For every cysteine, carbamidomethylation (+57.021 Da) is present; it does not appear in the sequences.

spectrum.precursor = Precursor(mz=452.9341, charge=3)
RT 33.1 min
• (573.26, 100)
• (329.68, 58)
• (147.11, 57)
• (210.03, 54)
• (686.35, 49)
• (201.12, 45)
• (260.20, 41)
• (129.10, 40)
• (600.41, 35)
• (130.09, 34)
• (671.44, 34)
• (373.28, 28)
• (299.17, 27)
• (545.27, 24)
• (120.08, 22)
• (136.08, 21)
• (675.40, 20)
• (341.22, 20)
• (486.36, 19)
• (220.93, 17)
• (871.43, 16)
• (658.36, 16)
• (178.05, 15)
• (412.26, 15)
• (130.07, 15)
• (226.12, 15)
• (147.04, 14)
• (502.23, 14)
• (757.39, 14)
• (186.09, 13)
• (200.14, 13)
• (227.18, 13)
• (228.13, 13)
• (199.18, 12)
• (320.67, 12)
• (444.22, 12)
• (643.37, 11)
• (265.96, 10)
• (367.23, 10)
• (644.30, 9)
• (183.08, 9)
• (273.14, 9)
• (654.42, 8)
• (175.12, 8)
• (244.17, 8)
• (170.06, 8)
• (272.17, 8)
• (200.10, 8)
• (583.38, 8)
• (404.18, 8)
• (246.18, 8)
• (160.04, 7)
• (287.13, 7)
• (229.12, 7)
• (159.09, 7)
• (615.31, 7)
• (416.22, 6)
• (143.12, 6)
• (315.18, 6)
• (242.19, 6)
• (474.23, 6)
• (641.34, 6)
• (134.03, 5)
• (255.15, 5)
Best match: ASREELANLLIK (near certain, 99%)
Modified residues: none; Molecular formula: C59H105N17O19; Calculated mass: 1355.7773 Da; Matched intensity: 58%; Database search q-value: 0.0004; Species: Homo sapiens; Observed mass: 1355.780 Da; Order taken from the database: S2-R3
Peak assignments:
m/z 147.11: y1
m/z 260.20: y2
m/z 373.28: y3
m/z 486.36: y4
m/z 600.41: y5
m/z 671.44: y6
m/z 643.37: y11^2+
m/z 315.18: b3
m/z 444.22: b4
m/z 573.26: b5
m/z 287.13: b5^2+
m/z 686.35: b6
m/z 757.39: b7
m/z 871.43: b8
m/z 129.10: y1-H2O
m/z 130.09: y1-NH3
m/z 242.19: y2-H2O
m/z 583.38: y5-NH3
m/z 654.42: y6-NH3
m/z 545.27: a5
m/z 186.09: internal AN
m/z 199.18: internal LL-CO
m/z 200.14: internal NL-CO
m/z 227.18: internal LL
m/z 228.13: internal NL
m/z 299.17: internal LAN
m/z 341.22: internal NLL
m/z 412.26: internal LANL
m/z 502.23: internal SREE

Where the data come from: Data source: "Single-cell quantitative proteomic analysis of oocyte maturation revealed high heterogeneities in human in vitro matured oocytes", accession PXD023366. Sample organism: Homo sapiens. Experimental condition: material: oocyte (single cell); time: metaphase II; treatment: in vivo maturation. Digestion: trypsin. Instrument used: Q Exactive HF. Fragmentation used: HCD.